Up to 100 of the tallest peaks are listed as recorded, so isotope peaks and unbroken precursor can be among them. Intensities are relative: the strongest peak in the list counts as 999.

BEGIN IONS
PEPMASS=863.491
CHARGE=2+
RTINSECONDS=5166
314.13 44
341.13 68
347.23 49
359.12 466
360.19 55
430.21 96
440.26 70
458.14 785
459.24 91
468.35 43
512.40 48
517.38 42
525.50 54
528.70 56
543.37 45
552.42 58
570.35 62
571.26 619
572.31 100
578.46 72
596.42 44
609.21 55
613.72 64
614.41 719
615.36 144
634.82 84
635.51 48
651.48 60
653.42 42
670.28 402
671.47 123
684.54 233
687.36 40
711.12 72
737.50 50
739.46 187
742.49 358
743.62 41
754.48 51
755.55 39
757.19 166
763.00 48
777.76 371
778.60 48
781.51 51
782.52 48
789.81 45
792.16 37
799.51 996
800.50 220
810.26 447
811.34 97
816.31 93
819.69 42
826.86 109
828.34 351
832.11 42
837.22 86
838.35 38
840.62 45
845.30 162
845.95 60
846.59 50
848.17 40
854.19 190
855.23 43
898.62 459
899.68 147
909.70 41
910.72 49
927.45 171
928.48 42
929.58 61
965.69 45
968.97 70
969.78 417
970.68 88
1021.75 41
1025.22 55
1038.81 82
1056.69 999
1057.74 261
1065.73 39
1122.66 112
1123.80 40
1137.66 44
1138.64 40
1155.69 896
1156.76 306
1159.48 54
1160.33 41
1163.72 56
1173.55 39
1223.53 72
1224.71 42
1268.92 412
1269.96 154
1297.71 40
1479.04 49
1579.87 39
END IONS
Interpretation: (+57.02)-DADVIVSAVGKPGLVTK (75%) or D(+57.02)ADVIVSAVGKPGLVTK (10%)
Protein: Bifunctional protein FolD (folD, A6QFS2); Protein positions: 201-217; Taxon: Staphylococcus aureus
What each peak is for the first candidate: y3 347.23, y5 517.38, y6 614.41, y7 742.49, y8 799.51, y9 898.62, y10 969.78, y11 1056.69, y12 1155.69, y12²⁺ 578.46, y13 1268.92, y13²⁺ 634.82, y14²⁺ 684.54, y16²⁺ 777.76, b3 359.12, b4 458.14, b5 571.26, b6 670.28, b7 757.19, b8 828.34, b9 927.45, b16 1579.87, y6-H2O 596.42, y8-H2O 781.51, y12-H2O 1137.66, b3-H2O 341.13, b4-H2O 440.26, b7-H2O 739.46, a4 430.21, a5 543.37, b3+i 360.19, b4+i 459.24, b5+i 572.31, y6+i 615.36, b6+i 671.47, y7+i 743.62, y8+i 800.50, y9+i 899.68, b9+i 928.48, y10+i 970.68, y11+i 1057.74, y12+i 1156.76, y13+i 1269.96

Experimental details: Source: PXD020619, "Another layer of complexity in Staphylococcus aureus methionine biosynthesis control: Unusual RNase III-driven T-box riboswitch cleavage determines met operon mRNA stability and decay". The analysed material came from Staphylococcus aureus subsp. aureus str. Newman. Recorded for this sample: strain: Newman; material: cells; medium: chemically defined medium without methionine; treatment: methionine addition after methionine deprivation; dose: 10 mM methionine; time: 240 min after methionine addition; method: Orbitrap Elite, label-free. Proteins were digested with trypsin. MS/MS fragmentation: CID. Fragments were measured at unit resolution, so match them within 0.5 m/z.